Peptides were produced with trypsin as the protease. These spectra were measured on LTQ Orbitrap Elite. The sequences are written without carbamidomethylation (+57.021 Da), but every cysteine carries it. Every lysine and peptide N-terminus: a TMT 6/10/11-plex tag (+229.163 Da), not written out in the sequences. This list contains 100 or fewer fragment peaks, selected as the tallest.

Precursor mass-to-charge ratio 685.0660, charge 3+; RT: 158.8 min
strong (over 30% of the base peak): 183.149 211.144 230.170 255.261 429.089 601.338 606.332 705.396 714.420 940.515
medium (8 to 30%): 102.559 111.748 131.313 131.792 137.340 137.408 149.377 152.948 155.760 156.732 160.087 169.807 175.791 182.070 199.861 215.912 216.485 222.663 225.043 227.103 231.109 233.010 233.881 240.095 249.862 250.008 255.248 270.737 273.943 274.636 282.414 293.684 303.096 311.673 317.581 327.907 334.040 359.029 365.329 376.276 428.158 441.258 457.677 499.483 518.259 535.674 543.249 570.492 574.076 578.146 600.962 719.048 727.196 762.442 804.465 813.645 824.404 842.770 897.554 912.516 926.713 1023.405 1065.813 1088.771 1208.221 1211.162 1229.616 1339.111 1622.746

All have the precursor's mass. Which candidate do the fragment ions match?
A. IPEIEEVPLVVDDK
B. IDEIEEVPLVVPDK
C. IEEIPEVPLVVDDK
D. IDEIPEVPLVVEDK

Choice C, IEEIPEVPLVVDDK.

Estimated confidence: 99%
Interpreted peaks: b4 714.420, b3 601.338, y4 705.396, b6 940.515, cleaved tag 230.170, y3 606.332, y1 376.276, a6 912.516, y5 804.465